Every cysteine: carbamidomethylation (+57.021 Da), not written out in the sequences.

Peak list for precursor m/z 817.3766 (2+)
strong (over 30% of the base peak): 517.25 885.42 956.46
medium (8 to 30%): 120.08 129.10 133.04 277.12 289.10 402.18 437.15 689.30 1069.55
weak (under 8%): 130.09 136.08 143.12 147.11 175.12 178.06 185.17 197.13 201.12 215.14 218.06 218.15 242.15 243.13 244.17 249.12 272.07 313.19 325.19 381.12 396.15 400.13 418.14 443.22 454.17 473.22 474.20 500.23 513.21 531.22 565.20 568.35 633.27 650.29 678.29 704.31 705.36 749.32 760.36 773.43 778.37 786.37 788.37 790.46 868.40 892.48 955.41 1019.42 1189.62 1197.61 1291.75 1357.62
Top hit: FECQLAPVGDPNMR 0.99
Mods: only the fixed ones; Formula: C69H108N20O22S2; Cleavages seen: 9 of 13; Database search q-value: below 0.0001; Measured neutral mass: 1632.739 Da
Peak labels:
120.08	F immonium
133.04	C(cam) immonium
175.12	y(1)
197.13	PV internal
242.15	QL internal
249.12	a(2)
277.12	b(2)
289.10	CQ internal
313.19	QLA internal
325.19	APVG internal
400.13	ECQ-H2O internal
402.18	CQL internal
418.14	ECQ internal
437.15	b(3)
473.22	CQLA internal
500.23	y(4)-NH3
517.25	y(4)
531.22	ECQL internal
565.20	b(4)
650.29	a(5)
678.29	b(5)
689.30	y(6)
749.32	b(6)
788.37	y(7)
868.40	y(8)-NH3
885.42	y(8)
956.46	y(9)
1069.55	y(10)

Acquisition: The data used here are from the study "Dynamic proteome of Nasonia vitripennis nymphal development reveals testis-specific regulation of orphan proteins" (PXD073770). The sample under study is from Nasonia vitripennis. The enzyme used for digestion was trypsin. MS used: Q Exactive HF.